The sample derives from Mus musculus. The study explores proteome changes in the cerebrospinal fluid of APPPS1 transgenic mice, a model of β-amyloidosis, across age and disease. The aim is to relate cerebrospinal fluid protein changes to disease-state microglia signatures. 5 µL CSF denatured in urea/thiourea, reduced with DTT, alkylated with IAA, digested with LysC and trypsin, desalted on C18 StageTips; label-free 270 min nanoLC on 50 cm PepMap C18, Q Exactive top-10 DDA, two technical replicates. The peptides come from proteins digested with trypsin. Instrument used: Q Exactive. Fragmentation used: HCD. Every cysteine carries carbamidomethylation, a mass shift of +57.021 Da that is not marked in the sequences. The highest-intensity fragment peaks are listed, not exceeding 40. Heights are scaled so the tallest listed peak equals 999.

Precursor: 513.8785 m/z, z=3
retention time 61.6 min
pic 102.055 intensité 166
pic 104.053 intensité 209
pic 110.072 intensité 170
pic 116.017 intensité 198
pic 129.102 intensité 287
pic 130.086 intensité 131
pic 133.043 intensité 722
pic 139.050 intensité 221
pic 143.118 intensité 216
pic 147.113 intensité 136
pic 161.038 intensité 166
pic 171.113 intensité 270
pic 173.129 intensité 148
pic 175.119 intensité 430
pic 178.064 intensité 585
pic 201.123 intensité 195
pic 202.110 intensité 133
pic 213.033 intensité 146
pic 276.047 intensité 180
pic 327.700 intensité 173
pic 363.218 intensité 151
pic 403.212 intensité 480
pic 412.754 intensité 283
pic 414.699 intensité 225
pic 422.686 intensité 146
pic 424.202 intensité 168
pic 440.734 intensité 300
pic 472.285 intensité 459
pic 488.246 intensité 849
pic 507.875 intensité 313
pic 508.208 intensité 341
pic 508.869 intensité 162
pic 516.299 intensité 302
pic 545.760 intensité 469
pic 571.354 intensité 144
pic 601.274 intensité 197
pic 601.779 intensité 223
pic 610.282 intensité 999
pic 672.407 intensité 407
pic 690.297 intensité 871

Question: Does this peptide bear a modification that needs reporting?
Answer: No, nothing to report.

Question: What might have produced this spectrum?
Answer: CCEDGMRDIPMR [near certain]

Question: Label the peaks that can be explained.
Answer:
- 175.119: y1
- 403.212: y3
- 202.110: y3++
- 516.299: y4
- 488.246: y8++
- 545.760: y9++
- 610.282: y10++
- 690.297: y11++
- 601.274: y10-H2O++
- 133.043: a1
- 507.875: p-H2O+++
- 102.055: Imm-E
- 104.053: Imm-M
- 508.208: p-H2O+++ 13C
- 601.779: y10-H2O++ 13C

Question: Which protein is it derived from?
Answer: Complement C3 (C3, P01027), residues 693 to 704.

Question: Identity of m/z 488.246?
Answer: What appears at m/z 488.246 is y8++, namely the last 8 residues (GMRDIPMR), charge 2+.

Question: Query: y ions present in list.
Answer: y1, y3, y4, y8, y9, y10 and y11.